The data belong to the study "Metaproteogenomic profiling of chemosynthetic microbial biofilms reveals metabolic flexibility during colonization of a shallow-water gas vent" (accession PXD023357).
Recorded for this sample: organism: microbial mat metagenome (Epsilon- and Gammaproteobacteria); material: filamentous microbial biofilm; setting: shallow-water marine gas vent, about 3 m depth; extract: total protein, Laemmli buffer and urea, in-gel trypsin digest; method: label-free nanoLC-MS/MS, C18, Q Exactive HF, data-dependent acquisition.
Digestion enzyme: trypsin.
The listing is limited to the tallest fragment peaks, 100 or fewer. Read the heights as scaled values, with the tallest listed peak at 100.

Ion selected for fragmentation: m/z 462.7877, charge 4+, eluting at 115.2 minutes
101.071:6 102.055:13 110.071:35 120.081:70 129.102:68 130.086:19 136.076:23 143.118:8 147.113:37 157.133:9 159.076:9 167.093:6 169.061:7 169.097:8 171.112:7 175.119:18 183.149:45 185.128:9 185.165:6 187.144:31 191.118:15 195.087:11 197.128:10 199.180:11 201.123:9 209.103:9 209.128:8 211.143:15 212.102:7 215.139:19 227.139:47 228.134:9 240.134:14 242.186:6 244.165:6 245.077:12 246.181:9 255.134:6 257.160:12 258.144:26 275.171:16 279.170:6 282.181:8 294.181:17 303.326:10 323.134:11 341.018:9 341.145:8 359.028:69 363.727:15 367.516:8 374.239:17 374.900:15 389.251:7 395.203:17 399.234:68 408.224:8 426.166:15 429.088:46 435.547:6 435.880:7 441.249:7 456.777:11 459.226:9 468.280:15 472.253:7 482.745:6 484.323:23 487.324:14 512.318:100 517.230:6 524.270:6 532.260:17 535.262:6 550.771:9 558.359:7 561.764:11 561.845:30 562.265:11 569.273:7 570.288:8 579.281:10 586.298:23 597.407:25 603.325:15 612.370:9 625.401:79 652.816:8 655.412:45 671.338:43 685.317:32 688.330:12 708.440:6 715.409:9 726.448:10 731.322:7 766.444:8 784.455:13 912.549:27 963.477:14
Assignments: 147.11 y1 +K, 275.17 y2 +Q, 558.36 y5 +VLA, 655.41 y6 +P, 784.46 y7 +E, 912.55 y8 +K, 456.78 y8++, 561.85 y10++ +PI, 374.90 y10+++, 612.37 y11++ +T, 399.23 b3 +RIE, 512.32 b4 +I, 625.40 b5 +L, 726.45 b6 +T, 363.73 b6++, 129.10 y1-H2O, 130.09 y1-NH3, 257.16 y2-H2O, 258.14 y2-NH3, 766.44 y7-H2O, 191.12 b3-H2O++, 708.44 b6-H2O, 484.32 a4, 597.41 a5, 468.28 internal-PIKE, 101.07 immonium Q, 102.06 immonium E
Plausible peptides: {"RIEILTPIKEPVLAQK": "firm"}
Modified residues: none | Molecular formula: C85H150N22O23 | Error: -1.5 ppm | Explained intensity: 40% | Backbone bonds with an ion: 10 of 15 | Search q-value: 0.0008 | Observed mass: 1847.122 Da